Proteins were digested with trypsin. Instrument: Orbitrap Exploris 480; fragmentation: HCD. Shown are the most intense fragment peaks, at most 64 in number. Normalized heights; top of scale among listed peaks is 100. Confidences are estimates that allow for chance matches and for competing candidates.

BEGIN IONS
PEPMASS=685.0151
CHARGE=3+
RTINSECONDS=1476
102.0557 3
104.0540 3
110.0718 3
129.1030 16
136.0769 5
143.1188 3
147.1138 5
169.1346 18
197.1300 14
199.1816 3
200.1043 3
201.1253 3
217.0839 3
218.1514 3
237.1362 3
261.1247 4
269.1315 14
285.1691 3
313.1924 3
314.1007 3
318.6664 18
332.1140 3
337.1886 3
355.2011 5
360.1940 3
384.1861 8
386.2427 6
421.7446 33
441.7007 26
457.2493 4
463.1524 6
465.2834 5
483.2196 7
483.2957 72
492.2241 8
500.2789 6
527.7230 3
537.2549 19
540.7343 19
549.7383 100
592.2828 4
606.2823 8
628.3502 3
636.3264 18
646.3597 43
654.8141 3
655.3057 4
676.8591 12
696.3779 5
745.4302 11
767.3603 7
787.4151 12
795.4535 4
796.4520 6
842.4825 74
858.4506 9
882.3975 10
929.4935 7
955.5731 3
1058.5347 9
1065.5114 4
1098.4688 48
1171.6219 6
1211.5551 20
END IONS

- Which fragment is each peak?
  147.1138	y1
218.1514	y2
386.2427	y4
483.2957	y5
646.3597	y6
745.4302	y7
842.4825	y8
421.7446	y8 2+
955.5731	y9
285.1691	b2
537.2549	b4
269.1315	b4 2+
636.3264	b5
318.6664	b5 2+
767.3603	b6
384.1861	b6 2+
882.3975	b7
441.7007	b7 2+
492.2241	b8 2+
1098.4688	b9
549.7383	b9 2+
1211.5551	b10
606.2823	b10 2+
654.8141	b11 2+
129.1030	y1-H2O
201.1253	y2-NH3
483.2196	b8-H2O 2+
540.7343	b9-H2O 2+
169.1346	int. PV-CO
197.1300	int. PV
217.0839	int. DT
261.1247	int. YP
337.1886	int. PPAA
360.1940	int. PVY
457.2493	int. PVYP
463.1524	int. MDTD
104.0540	Imm-M
110.0718	Imm-H
136.0769	Imm-Y

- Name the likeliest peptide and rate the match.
  RQHDVMDTDLPVYPPAAK (almost certain)
Apparently also in the isolation window: QAIEAAGMVPVER (2+, m/z 685.86): b2 200.1043, y7 787.4151, y8 858.4506, y9 929.4935, y10 1058.5347, y11 1171.6219